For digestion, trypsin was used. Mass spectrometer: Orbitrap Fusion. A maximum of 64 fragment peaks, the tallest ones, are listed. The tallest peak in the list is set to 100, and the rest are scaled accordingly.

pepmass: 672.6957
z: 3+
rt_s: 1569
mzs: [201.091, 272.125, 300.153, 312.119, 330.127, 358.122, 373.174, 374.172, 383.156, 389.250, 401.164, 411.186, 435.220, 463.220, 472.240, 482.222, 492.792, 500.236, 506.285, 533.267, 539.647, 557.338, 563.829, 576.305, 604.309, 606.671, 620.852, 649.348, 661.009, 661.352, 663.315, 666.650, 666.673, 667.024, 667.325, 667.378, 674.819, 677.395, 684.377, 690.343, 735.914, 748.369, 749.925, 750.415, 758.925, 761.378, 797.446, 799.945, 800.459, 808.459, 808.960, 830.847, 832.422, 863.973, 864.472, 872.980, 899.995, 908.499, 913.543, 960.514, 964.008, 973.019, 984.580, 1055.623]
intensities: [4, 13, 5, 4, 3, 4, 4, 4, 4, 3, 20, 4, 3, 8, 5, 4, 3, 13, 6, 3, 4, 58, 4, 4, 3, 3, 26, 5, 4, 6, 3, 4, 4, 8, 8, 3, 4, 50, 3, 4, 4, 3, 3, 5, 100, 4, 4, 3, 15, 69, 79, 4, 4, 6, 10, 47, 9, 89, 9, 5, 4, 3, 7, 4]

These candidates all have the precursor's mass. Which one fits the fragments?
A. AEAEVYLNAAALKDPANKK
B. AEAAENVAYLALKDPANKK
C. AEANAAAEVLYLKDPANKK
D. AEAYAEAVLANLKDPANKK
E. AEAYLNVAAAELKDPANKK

A - AEAEVYLNAAALKDPANKK. For the b and y ions, the match counts are 18 for A, 10 for B, 8 for C, 8 for D and 10 for E.

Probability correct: 0.99
Explained peaks: y3 (389.250) | y5 (557.338) | y7 (800.459) | y8 (913.543) | y9 (984.580) | y9(2+) (492.792) | y10 (1055.623) | y11(2+) (563.829) | y12(2+) (620.852) | y13(2+) (677.395) | y14(2+) (758.925) | y15(2+) (808.459) | y16(2+) (872.980) | y17(2+) (908.499) | y18(2+) (973.019) | b3 (272.125) | b4 (401.164) | b5 (500.236) | y14-H2O(2+) (749.925) | y14-NH3(2+) (750.415) | y15-NH3(2+) (799.945) | y16-H2O(2+) (863.973) | y16-NH3(2+) (864.472) | y18-H2O(2+) (964.008) | b4-H2O (383.156) | b5-H2O (482.222) | a4 (373.174) | a5 (472.240) | precursor-NH3(3+) (667.024) | int(AEV) (300.153) | int(EAE-H2O) (312.119) | int(EAE) (330.127) | int(AEVY) (463.220) | y15(2+) 13C (808.960)